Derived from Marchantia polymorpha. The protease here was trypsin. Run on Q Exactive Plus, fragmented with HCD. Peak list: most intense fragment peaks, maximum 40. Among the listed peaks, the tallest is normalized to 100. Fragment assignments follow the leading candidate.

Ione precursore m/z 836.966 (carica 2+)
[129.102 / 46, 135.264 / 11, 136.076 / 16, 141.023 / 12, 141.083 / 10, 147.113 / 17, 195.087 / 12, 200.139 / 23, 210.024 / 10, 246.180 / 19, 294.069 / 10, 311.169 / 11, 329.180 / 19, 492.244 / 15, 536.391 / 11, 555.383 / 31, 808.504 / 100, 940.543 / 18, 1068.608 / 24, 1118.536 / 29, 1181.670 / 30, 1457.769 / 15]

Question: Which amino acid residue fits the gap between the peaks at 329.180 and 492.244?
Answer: The observed gap, 163.064, agrees with the residue mass of tyrosine (Y), 163.063.

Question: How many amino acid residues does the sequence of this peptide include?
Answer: Residue count: 15.

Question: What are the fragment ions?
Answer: y1 +K at 147.113, y2 +V at 246.180, y5 +PIV at 555.383, y9 at 940.543, y10 +Q at 1068.608, y11 +I at 1181.670, b2 +AK at 200.139, b3 +E at 329.180, b4 +Y at 492.244, b10 at 1118.536, y1-H2O at 129.102, b3-H2O at 311.169, imm Y at 136.076

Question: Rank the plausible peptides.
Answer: {"AKEYIQEQGAPIVVK": 0.99}

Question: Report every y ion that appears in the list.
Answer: y1, y2, y5, y9, y10 and y11.

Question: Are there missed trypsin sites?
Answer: 1, on the C-terminal side of K2.